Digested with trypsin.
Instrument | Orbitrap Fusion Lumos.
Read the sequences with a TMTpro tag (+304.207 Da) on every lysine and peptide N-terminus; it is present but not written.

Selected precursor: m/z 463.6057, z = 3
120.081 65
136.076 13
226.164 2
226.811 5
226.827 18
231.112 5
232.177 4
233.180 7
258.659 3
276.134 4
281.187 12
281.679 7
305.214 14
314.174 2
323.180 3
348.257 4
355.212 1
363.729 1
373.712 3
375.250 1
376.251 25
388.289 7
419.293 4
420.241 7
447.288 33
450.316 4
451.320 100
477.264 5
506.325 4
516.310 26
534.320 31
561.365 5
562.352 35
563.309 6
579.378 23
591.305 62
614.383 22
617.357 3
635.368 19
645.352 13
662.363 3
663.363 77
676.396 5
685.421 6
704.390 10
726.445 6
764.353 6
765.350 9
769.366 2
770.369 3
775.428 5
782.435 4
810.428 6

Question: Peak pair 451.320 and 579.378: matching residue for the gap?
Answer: Delta = 128.058; match: glutamine (Q) (residue mass 128.059).

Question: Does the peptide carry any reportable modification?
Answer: Nope.

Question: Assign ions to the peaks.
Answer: y1 (451.320), y1++ (226.164), y2 (579.378), y3 (726.445), y3++ (363.729), b1 (376.251), b2 (447.288), b3 (534.320), b4 (663.363), b5 (810.428), y2-H2O (561.365), y2-NH3 (562.352), y2-NH3++ (281.679), y3-NH3++ (355.212), b3-H2O (516.310), b4-H2O (645.352), a1 (348.257), a2 (419.293), a3 (506.325), a4 (635.368), a5 (782.435), internal-FQ (276.134), F immonium (120.081), cleaved tag (305.214)

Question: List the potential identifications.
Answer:
  AASEFQK | 0.99

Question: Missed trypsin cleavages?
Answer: No site was missed.

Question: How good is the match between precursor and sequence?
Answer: The deviation from the calculated m/z of 463.6058 is -0.3 ppm.

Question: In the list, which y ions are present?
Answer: y1, y2 and y3.

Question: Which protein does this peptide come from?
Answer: DUF192 domain-containing protein (AZI86_06915, A0A150WTH7), residues 8 to 14.